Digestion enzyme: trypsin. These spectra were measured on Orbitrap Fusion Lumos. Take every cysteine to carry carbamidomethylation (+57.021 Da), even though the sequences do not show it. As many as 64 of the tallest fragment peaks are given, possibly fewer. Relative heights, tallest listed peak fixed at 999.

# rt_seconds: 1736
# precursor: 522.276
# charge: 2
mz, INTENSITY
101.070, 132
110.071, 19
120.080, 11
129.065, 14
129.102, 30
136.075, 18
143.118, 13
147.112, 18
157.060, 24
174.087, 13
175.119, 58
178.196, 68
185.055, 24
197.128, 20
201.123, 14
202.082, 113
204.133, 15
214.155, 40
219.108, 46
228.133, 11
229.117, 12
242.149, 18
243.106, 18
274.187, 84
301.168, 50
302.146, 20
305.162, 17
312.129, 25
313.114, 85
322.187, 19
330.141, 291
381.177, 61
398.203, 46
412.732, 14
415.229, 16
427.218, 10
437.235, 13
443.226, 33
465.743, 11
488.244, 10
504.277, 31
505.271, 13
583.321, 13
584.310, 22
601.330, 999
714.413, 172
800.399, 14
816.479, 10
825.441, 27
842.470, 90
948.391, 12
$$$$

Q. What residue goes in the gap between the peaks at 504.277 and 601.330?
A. A gap of 97.053 fits proline (P), residue mass 97.053.

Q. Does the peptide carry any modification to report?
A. None.

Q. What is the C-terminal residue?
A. Arginine, written R.

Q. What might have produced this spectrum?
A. SNQIPTEVR
Est. probability: 99%
Alternatives: none close

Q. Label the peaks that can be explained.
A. 101.070 imm(Q), 174.087 a2, 175.119 y1, 185.055 b2-NH3, 201.123 internal EV-CO, 202.082 b2, 214.155 internal QI-CO, 229.117 internal EV, 242.149 internal QI, 243.106 internal NQ, 274.187 y2, 301.168 y5²⁺, 302.146 a3, 312.129 b3-H2O, 313.114 b3-NH3, 330.141 b3, 412.732 y7-H2O²⁺, 415.229 a4, 427.218 internal PTEV, 443.226 b4, 504.277 y4, 583.321 y5-H2O, 601.330 y5, 714.413 y6, 825.441 y7-NH3, 842.470 y7

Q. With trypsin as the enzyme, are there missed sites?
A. Zero missed sites.

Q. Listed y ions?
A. y1, y2, y4, y5, y6 and y7.

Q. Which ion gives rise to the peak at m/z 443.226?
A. m/z 443.226 represents b4, namely the first 4 residues (SNQI), charge 1+.